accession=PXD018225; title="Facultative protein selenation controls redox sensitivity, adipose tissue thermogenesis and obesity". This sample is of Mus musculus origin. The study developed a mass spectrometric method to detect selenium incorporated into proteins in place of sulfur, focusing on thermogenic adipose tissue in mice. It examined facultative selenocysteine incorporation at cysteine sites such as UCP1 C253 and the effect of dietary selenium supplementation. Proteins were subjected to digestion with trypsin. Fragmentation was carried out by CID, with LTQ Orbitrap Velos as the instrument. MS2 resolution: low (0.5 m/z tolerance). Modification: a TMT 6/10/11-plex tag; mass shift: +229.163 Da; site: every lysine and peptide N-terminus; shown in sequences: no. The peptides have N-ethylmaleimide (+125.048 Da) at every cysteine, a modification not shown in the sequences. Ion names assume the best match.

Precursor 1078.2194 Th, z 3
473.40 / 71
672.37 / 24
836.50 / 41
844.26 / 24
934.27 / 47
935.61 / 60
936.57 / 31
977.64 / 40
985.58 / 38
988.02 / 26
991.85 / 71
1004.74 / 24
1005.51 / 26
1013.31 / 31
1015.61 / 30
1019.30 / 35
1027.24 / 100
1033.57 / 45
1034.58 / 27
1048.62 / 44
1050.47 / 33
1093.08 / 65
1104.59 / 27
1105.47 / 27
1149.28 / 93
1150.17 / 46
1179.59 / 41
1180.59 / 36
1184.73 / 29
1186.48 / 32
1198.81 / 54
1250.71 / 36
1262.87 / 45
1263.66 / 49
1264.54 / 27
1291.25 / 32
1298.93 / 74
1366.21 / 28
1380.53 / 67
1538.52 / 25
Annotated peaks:
473.40	y2
836.50	y5
935.61	y6
1048.62	y7
1179.59	y8
1250.71	y9
844.26	y14++
1033.57	b8
1104.59	b9
991.85	b18++
1093.08	b20++
1263.66	b23++
1298.93	b24++
1380.53	b25++
1015.61	b8-H2O
1005.51	a8
936.57	y6 isotope
1034.58	b8 isotope
1180.59	y8 isotope
Match: DGGQYALVAACAAGGQ[Deamidated]GHAMIVEAYPK
Confidence: likely, 75%
Lower-ranked matches: something else, unlikely, 25%